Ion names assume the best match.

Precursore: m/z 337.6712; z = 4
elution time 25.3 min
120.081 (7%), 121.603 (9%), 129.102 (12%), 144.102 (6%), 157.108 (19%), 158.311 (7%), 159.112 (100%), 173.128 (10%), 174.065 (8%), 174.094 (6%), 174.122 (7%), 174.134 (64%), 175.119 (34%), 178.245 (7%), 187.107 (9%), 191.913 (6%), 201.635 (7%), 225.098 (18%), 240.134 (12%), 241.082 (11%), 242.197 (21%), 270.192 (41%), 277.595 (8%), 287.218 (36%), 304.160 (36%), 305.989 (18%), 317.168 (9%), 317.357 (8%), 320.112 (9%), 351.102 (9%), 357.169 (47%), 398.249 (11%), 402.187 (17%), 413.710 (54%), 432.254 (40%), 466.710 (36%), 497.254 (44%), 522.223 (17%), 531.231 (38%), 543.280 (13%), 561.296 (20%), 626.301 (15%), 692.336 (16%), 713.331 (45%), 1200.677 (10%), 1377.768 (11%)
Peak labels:
175.119  y1 +R
304.160  y2 +E
432.254  y3 +K
561.296  y4 +E
692.336  y5 +M
270.192  b2 +RI
398.249  b3 +Q
157.108  y1-H2O
543.280  y4-H2O
402.187  y6-H2O++
466.710  y7-H2O++
531.231  y8-NH3++
242.197  a2
Candidate: RIQEEMEKER (0.99)
Monoisotopic mass: 1346.6612 Da
Error: -4.1 ppm
Intensity explained: 35%
Source protein: Unconventional myosin-VI (MYO6, Q9UM54)

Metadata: This one is from Homo sapiens. Proteolytic enzyme: trypsin. Spectra were acquired by HCD fragmentation.